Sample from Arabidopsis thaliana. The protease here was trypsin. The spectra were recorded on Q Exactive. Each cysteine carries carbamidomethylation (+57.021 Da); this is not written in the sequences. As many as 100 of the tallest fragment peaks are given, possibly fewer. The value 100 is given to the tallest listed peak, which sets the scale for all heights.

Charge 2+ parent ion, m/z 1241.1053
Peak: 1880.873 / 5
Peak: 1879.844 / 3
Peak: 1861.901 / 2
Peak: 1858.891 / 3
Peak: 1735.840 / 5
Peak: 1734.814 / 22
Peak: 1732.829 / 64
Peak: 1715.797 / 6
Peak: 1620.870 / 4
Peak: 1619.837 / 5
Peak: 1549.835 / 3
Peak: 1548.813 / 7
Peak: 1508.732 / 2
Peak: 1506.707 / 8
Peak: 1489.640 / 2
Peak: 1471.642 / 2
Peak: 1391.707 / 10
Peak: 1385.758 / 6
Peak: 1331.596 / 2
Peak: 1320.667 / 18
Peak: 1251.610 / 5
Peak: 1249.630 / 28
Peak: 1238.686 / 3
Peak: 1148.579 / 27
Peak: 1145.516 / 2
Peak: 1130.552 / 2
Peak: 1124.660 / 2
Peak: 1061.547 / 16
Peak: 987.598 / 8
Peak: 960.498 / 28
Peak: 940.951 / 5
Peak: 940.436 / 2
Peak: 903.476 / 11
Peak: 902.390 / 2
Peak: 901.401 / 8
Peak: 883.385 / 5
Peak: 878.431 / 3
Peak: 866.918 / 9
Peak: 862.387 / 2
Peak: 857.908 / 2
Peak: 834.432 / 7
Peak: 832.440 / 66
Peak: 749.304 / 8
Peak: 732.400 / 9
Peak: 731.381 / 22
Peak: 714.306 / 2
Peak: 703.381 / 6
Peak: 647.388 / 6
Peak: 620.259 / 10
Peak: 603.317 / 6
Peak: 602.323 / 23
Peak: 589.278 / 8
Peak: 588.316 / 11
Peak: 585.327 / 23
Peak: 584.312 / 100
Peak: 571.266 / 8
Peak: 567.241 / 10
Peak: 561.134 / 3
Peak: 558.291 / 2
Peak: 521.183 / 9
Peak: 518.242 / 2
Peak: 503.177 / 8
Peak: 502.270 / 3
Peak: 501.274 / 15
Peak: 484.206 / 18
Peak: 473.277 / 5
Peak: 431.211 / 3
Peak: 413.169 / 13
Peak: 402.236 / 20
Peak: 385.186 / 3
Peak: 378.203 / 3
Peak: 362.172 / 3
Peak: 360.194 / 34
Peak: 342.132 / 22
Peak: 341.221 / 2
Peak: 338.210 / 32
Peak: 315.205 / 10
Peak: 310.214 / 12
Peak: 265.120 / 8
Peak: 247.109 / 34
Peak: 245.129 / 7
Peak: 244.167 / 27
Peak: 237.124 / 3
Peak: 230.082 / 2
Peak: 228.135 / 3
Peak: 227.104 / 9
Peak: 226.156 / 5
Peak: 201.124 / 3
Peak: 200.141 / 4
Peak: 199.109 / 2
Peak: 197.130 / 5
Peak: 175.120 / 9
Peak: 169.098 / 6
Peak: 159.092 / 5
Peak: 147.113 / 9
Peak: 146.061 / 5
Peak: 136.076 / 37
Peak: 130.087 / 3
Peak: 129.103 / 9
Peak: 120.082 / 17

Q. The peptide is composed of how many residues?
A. The peptide is 23 residues long.

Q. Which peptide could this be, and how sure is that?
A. [Gln->pyro-Glu]-QLIYTFPEDAATSTGAPFWSAPK (99%)

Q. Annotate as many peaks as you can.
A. 584.312 b5-H2O | 832.440 y7 | 1732.829 y17 | 136.076 Imm-Y | 360.194 int IYT-H2O | 247.109 int YT-H2O | 338.210 b3 | 960.498 y9 | 1249.630 y12 | 1148.579 y11 | 244.167 y2 | 602.323 b5 | 731.381 b6-H2O | 342.132 int PED | 402.236 y4 | 1320.667 y13 | 484.206 int PEDAA | 120.082 Imm-F | 1061.547 y10 | 501.274 b4 | 413.169 int PEDA | 310.214 a3 | 588.316 y5 | 903.476 y8 | 1391.707 y14 | 315.205 y3 | 227.104 int PE | 147.113 y1 | 866.918 y17++ | 129.103 y1-H2O | 589.278 int PFWSA | 265.120 int YT | 245.129 int FP | 169.098 int AP | 1715.797 y17-NH3 | 159.092 Imm-W | 473.277 a4 | 197.130 a2 | 226.156 y2-H2O | 431.211 int PFW | 237.124 int YT-CO | 130.087 y1-NH3 | 378.203 int IYT | 1861.901 y18-H2O | 857.908 y17-H2O++ | 518.242 int PFWS | 199.109 int PE-CO

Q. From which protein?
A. Ubiquitin-activating enzyme E1 1 (UBA1, P93028), residues 749 to 771 (not unique: other genes encoding it, 2).

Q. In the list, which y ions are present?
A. y1, y2, y3, y4, y5, y7, y8, y9, y10, y11, y12, y13, y14 and y17.

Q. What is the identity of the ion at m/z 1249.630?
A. The ion y12 gives the peak at m/z 1249.630; it corresponds to the last 12 residues (TSTGAPFWSAPK), charge 1+.